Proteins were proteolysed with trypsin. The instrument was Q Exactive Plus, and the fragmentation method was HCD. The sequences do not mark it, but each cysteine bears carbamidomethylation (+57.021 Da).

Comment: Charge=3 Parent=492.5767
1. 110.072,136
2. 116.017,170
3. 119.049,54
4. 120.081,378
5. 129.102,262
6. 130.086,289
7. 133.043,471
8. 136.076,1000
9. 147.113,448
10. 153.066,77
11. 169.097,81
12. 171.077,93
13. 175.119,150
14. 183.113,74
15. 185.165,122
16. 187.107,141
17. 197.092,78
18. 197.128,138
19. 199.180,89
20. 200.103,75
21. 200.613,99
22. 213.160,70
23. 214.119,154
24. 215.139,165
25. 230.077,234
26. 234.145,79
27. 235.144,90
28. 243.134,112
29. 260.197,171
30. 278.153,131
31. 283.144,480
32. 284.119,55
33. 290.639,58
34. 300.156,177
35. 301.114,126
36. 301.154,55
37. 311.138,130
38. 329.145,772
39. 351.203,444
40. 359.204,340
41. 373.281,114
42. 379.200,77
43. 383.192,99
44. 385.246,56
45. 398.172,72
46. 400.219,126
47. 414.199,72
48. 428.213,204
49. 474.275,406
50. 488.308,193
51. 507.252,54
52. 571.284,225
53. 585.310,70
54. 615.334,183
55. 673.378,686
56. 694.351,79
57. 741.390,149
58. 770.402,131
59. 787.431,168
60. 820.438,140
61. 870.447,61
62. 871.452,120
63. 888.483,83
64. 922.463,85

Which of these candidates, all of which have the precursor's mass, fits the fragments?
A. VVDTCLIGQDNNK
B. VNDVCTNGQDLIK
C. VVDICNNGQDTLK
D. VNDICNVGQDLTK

Best fit: B
b and y ion matches: 1 for A, 9 for B, 2 for C and 3 for D.

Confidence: 0.99
Peak identities:
- 329.145: b3
- 133.043: imm C(cam)
- 147.113: y1
- 130.086: y1-NH3
- 129.102: y1-H2O
- 428.213: b4
- 488.308: y4
- 260.197: y2
- 787.431: y7
- 214.119: b2
- 770.402: y7-NH3
- 311.138: b3-H2O
- 400.219: a4
- 301.114: internal-GQD
- 871.452: y8-NH3
- 373.281: y3
- 888.483: y8
- 197.092: b2-NH3
- 414.199: internal-GQDL
- 301.154: a3